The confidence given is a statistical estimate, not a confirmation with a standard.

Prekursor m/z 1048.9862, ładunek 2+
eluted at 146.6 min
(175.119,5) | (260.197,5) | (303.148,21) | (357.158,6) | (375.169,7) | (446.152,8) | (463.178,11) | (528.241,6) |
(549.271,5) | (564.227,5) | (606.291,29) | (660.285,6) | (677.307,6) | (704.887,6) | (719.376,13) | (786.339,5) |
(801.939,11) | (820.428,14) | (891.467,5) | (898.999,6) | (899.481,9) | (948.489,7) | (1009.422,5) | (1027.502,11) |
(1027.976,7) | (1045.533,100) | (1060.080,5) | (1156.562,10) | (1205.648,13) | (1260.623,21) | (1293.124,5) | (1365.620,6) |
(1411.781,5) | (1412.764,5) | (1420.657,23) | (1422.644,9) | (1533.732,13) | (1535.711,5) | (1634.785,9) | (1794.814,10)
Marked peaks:
- y2, 260.197
- b2, 303.148
- C(cam)TL-H2O internal, 357.158
- C(cam)TL internal, 375.169
- b3-NH3, 446.152
- b3, 463.178
- y4, 549.271
- b4, 564.227
- y5, 606.291
- b5-NH3, 660.285
- b5, 677.307
- y6, 719.376
- y7, 820.428
- y8, 891.467
- y9, 948.489
- y10, 1045.533
- y11-NH3, 1156.562
- y12, 1260.623
- y13, 1420.657
- y14, 1533.732
- y15, 1634.785
- y16, 1794.814
Sequences that fit:
* (carb)-MKC(cam)TLC(cam)SQPGATIGC(cam)EIK	0.99
PTMs: carbamylation on the N-terminus, carbamidomethylation on C3, carbamidomethylation on C6 and carbamidomethylation on C15; Formula: C84H145N25O29S4; Precursor error: +2.6 ppm; Share of listed intensity explained: 73%; Species: Homo sapiens; Measured neutral mass: 2095.958 Da; Order not shown by the fragments: M1-K2, S7-Q8, C15-E16, I17-K18

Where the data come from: This sample is of Homo sapiens origin. Sample conditions: strain: LoVo. The digest was prepared with trypsin. The spectra were recorded with HCD fragmentation.